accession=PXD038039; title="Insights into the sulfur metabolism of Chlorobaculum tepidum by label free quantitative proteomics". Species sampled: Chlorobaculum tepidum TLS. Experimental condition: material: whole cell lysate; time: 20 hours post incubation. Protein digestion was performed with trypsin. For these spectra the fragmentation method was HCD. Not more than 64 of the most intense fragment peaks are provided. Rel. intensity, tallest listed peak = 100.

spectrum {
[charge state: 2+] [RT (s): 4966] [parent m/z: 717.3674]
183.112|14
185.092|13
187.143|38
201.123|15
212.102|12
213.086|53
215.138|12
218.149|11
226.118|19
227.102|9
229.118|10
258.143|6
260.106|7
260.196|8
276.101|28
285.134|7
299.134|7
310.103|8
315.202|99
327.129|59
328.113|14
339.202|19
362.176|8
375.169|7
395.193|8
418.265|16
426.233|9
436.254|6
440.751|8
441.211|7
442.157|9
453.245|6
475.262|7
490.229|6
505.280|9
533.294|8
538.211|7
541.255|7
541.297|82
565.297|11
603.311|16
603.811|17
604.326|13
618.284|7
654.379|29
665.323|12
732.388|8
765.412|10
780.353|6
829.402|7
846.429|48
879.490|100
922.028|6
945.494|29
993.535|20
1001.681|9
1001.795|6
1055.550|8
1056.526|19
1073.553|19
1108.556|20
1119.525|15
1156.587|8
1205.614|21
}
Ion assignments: 218.149 (y2) | 315.202 (y3) | 541.297 (y5) | 654.379 (y6) | 879.490 (y8) | 993.535 (y9) | 1108.556 (y10) | 1205.614 (y11) | 603.311 (y11 2+) | 229.118 (b2) | 780.353 (b7) | 1119.525 (b10) | 426.233 (y4-H2O) | 765.412 (y7-NH3) | 538.211 (b5-NH3) | 201.123 (a2) | 185.092 (DP-CO internal) | 212.102 (NP internal) | 213.086 (DP internal) | 226.118 (PQ internal) | 227.102 (PE internal) | 327.129 (PDN internal) | 328.113 (DPD internal) | 339.202 (PQL internal) | 395.193 (PEPA internal) | 436.254 (PQLP internal) | 442.157 (DPDN internal) | 453.245 (NPQL internal) | 565.297 (PQLPE internal) | 665.323 (PDNPQL internal) | 603.811 (y11 2+ M+1)
Possible peptides:
1) IDPDNPQLPEPAK | 0.99
Mods: none | Chemical formula: C63H100N16O22 | Error: +0.3 ppm | Bonds covered: 8 of 12 | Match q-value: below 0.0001 | Protein: Bifunctional NAD(P)H-hydrate repair enzyme (nnrE, Q8KD16) | Residues: 146-158 | Observed mass: 1432.720 Da | Order not fixed by the main ion series: I1-D2, P6-Q7, P9-E10, A12-K13
Probably co-isolated: TLM[+15.9949]QVNQADSALK [z=2] - 215.138 (b2) | 260.196 (y2) | 362.176 (b3) | 418.265 (y4) | 490.229 (b4) | 533.294 (y5) | 604.326 (y6) | 732.388 (y7) | 846.429 (y8) | 945.494 (y9) | 1073.553 (y10)